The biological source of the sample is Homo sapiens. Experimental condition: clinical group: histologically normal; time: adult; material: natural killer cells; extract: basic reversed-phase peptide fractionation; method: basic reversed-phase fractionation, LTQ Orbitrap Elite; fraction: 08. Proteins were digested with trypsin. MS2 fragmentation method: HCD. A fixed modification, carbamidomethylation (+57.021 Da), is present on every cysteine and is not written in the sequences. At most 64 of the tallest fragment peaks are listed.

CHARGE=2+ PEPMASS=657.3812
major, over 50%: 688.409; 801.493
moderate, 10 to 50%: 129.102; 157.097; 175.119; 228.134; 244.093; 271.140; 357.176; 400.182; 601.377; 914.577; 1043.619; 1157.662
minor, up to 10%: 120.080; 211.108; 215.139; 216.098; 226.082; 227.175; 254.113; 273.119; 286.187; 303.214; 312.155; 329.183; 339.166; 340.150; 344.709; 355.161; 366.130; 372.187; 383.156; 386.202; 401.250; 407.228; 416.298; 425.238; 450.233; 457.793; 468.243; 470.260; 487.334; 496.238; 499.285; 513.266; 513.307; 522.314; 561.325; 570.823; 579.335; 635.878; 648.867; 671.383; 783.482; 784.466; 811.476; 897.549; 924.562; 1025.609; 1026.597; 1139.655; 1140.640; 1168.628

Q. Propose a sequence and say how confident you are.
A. (carb)-INEILSNALKR
Est. probability: 99%

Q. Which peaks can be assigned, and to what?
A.
129.102,a1
157.097,b1
175.119,y1
216.098,NE-CO internal
226.082,NE-H2O internal
227.175,IL internal
244.093,NE internal
254.113,b2-NH3
271.140,b2
273.119,SNA internal
286.187,y2-NH3
303.214,y2
339.166,NEI-H2O internal
344.709,y6^2+
357.176,NEI internal
372.187,a3
383.156,b3-NH3
386.202,LSNA internal
400.182,b3
401.250,y7^2+
416.298,y3
457.793,y8^2+
470.260,NEIL internal
487.334,y4
496.238,b4-NH3
513.266,b4
513.307,y9-H2O^2+
522.314,y9^2+
570.823,y10-NH3^2+
579.335,y10^2+
601.377,y5
648.867,precursor-NH3^2+
671.383,y6-NH3
688.409,y6
783.482,y7-H2O
784.466,y7-NH3
801.493,y7
897.549,y8-NH3
914.577,y8
1025.609,y9-H2O
1026.597,y9-NH3
1043.619,y9
1140.640,y10-NH3
1157.662,y10